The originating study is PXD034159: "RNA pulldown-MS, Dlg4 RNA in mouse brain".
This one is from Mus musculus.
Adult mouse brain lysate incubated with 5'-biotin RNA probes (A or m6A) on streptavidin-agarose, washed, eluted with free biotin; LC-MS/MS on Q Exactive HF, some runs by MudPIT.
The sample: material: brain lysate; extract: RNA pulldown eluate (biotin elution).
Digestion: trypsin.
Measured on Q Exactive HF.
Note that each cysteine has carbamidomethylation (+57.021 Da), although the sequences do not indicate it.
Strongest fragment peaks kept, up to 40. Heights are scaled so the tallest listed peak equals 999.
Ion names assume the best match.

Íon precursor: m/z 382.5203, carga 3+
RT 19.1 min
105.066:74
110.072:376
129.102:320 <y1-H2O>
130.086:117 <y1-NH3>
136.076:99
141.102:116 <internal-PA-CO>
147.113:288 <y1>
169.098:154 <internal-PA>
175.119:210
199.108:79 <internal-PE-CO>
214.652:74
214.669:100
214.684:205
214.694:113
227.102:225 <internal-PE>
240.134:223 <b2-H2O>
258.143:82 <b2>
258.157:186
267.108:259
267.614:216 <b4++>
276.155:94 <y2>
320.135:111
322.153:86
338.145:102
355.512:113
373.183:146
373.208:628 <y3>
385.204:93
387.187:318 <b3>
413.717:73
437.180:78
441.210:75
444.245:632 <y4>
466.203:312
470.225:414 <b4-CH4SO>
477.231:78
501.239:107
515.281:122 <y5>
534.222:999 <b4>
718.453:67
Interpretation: KEEM[+15.9949]PAAPEK
Match probability: 99%
Mods: oxidation on M4 | Chemical formula: C48H80N12O18S | Calculated monoisotopic mass: 1144.5434 Da | Precursor mass error: -3.8 ppm | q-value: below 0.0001 | Protein's organism: Mus musculus | Neutral mass: 1144.539 Da